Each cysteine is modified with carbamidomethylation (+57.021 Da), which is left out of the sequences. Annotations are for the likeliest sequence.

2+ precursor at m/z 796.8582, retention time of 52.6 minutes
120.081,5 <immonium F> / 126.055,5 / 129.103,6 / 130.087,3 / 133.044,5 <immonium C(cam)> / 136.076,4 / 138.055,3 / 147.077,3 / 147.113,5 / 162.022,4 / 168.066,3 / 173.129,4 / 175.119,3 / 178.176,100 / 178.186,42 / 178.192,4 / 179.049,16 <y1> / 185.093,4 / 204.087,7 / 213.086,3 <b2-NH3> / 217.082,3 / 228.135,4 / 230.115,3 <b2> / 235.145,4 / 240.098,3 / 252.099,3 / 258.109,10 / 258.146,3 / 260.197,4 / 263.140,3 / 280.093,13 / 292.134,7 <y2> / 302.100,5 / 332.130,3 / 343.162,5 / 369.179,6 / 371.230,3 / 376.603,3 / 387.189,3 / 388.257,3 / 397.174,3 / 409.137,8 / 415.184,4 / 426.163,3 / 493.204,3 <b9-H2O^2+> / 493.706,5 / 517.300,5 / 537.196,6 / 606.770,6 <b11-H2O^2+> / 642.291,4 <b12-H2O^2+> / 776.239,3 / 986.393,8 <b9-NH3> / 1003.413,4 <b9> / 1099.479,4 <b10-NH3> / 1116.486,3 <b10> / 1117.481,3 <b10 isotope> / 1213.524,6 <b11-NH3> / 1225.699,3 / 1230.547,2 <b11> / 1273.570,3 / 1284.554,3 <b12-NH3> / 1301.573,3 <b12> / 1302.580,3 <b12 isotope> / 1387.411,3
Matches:
- QTFTGHESDINAIC - fairly high, 85%
Formula: C66H101N19O25S; Bond coverage: 6 of 13; Neutral mass: 1591.702 Da; Order not shown by the fragments: Q1-T2, F3-D9

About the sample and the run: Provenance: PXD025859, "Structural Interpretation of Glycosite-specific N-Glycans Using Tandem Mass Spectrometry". Peptides were produced with trypsin as the protease. The spectra come from Orbitrap Fusion Lumos, and fragmentation was by HCD.